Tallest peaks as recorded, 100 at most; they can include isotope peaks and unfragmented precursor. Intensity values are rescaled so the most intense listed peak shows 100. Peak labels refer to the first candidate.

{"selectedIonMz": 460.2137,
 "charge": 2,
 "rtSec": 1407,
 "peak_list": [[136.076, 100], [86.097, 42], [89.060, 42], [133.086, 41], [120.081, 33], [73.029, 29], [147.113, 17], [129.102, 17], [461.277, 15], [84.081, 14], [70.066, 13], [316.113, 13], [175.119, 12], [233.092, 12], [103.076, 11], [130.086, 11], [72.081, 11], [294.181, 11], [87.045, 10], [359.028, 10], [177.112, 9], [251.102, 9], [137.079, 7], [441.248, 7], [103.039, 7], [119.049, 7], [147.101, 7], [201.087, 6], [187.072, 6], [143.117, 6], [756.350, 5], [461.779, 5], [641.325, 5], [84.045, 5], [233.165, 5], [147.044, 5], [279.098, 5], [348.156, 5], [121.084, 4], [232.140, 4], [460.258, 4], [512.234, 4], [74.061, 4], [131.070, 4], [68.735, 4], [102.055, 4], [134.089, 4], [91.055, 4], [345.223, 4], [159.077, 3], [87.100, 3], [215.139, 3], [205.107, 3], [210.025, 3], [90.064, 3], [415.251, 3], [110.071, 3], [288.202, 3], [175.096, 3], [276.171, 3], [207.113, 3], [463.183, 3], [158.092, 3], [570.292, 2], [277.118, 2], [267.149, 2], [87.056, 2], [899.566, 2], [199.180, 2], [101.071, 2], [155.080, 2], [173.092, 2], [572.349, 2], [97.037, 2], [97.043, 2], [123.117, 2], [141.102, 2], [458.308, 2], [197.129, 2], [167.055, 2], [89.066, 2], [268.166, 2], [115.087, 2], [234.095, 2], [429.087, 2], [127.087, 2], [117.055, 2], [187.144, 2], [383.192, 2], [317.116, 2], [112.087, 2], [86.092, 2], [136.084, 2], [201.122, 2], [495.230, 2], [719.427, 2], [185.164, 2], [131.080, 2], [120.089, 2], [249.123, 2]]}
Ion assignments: 147.11 y1, 294.18 y2, 441.25 y3, 570.29 y4, 641.33 y5, 756.35 y6, 279.10 b2, 129.10 y1-H2O, 130.09 y1-NH3, 276.17 y2-H2O, 251.10 a2, 316.11 int DAE, 348.16 int AEF, 463.18 int DAEF, 84.05 imm(E-H2O), 84.08 imm(K-NH3), 102.06 imm(E), 120.08 imm(F), 136.08 imm(Y), 121.08 imm(F) iso1, 137.08 imm(Y) iso1, 317.12 int DAE iso1
Matches:
#1 YDAEFFK [0.99]
PTMs: none
Chemical formula: C45H58N8O13
Error: +0.6 ppm
Cleavages seen: 6 of 6
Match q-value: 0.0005
Source protein: NBAS subunit of NRZ tethering complex (NBAS, A2RRP1)
Order not shown by the fragments: none

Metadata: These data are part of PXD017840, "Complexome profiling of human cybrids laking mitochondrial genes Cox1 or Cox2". The sample comes from Homo sapiens. Sample details: run type: fraction series; strain: 143B osteosarcoma-derived cybrid; genotype: lacking mitochondrial MT-CO2 (Cox2); extract: blue-native gel slice, in-gel tryptic digest; fraction: 37. Proteolytic enzyme: trypsin. Fragmentation: HCD; instrument: Q Exactive.